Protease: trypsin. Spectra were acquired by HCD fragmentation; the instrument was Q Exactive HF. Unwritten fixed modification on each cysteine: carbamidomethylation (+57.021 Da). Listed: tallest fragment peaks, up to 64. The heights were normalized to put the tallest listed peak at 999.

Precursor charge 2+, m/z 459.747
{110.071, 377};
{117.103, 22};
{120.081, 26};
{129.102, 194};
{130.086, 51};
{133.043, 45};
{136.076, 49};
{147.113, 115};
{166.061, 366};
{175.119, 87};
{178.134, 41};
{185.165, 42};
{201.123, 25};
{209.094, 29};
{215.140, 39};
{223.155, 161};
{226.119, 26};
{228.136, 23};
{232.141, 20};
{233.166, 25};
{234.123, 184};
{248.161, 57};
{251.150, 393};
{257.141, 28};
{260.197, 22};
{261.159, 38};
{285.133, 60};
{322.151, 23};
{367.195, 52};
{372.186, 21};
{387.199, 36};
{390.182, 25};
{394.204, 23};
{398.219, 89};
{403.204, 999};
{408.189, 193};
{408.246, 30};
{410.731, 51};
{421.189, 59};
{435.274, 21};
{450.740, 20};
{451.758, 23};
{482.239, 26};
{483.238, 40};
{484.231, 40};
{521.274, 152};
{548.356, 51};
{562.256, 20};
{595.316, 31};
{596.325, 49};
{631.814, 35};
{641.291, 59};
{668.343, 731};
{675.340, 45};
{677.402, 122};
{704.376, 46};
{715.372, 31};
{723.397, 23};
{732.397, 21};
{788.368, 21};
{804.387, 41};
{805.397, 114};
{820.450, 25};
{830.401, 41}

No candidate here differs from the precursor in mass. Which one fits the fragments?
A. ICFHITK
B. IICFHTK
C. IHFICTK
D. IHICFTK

Answer: C, IHFICTK. Matches among the b and y ions: 5 for A, 5 for B, 9 for C and 6 for D.

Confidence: confident
Ions assigned:
110.071,imm H
120.081,imm F
129.102,y1-H2O
130.086,y1-NH3
133.043,imm C(cam)
147.113,y1
223.155,a2
233.166,internal FI-CO
248.161,y2
251.150,b2
257.141,internal HF-CO
261.159,internal FI
285.133,internal HF
390.182,y3-H2O
394.204,y6-H2O++
398.219,b3
403.204,y6++
408.189,y3
421.189,internal FIC
450.740,precursor-H2O++
521.274,y4
668.343,y5
788.368,y6-NH3
805.397,y6